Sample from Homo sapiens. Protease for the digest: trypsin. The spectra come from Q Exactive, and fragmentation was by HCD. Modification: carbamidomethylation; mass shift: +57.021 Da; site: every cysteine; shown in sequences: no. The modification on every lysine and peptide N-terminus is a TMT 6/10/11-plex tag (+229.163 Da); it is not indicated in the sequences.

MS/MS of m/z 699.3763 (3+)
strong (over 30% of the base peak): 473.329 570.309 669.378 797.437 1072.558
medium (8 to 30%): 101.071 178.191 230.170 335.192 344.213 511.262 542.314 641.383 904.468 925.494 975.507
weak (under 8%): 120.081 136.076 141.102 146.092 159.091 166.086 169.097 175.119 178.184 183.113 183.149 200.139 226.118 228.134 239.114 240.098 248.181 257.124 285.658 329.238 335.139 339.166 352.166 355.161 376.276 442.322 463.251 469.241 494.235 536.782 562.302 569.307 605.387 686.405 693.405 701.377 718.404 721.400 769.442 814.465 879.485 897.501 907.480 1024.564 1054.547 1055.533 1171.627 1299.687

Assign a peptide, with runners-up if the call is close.
GGPEVQQVPAGERPLWF (near certain, 99%)

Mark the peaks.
{"immonium Q": 101.071, "immonium F": 120.081, "internal PA-CO": 141.102, "immonium W": 159.091, "y1": 166.086, "internal PA": 169.097, "internal VQ-CO": 200.139, "internal PAG": 226.118, "internal VQ": 228.134, "tag ion": 230.170, "internal QQ": 257.124, "b2": 344.213, "y2": 352.166, "internal PAGE": 355.161, "internal PAGER": 511.262, "y9++": 536.782, "a4": 542.314, "y4": 562.302, "b4": 570.309, "a5": 641.383, "b5": 669.378, "y5-NH3": 701.377, "y5": 718.404, "a6": 769.442, "b6": 797.437, "a7": 897.501, "y7": 904.468, "b7-H2O": 907.480, "b7": 925.494, "y8": 975.507, "b8": 1024.564, "y9-H2O": 1054.547, "y9-NH3": 1055.533, "y9": 1072.558, "y10": 1171.627, "y11": 1299.687}

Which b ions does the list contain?
b2, b4, b5, b6, b7 and b8.

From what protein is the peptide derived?
Fatty acid synthase (FASN, P49327), residues 478 to 494.

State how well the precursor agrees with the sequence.
Against the calculated m/z of 699.3757, the error is +0.8 ppm.